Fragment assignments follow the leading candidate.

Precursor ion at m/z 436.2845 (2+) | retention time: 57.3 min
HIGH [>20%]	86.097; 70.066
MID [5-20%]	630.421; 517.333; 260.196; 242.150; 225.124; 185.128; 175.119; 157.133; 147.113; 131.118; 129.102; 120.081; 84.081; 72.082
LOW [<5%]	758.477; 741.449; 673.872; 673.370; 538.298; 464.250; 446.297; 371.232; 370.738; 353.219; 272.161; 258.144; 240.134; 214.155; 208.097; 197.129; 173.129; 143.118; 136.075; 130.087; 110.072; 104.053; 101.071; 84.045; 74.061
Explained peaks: {"y1": 147.11, "y2": 260.20, "y4": 446.30, "y5": 517.33, "y6": 630.42, "y7": 758.48, "b2": 242.15, "y1-H2O": 129.10, "y1-NH3": 130.09, "y7-NH3": 741.45, "y7-H2O^2": 370.74, "y7-NH3^2": 371.23, "b2-NH3": 225.12, "a2": 214.16, "LA-CO internal": 157.13, "LA internal": 185.13, "ASV-H2O internal": 240.13, "ASV internal": 258.14, "LAS internal": 272.16, "V immonium": 72.08, "Q-NH3 immonium": 84.05, "K-NH3 immonium": 84.08, "L/I immonium": 86.10, "Q immonium": 101.07}
Likeliest peptide: LQLASVLK
Reliability: high, 99%
Modified residues: none
Calculated mass: 870.5539 Da
Error: +0.7 ppm
Share of listed intensity explained: 70%
Cleavages seen: 6 of 7
Protein match: Twitching mobility protein (pilT, Q1DAU3)
Position in protein: 278-285
Observed mass: 870.554 Da
Residues whose order the peaks leave open: S5-V6

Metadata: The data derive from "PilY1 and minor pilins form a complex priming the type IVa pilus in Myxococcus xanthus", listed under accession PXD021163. The biological material was derived from Myxococcus xanthus DK 1622. Conditions of this sample: strain: DK1622 derivative. Digested with trypsin. The measurements were made on Q Exactive.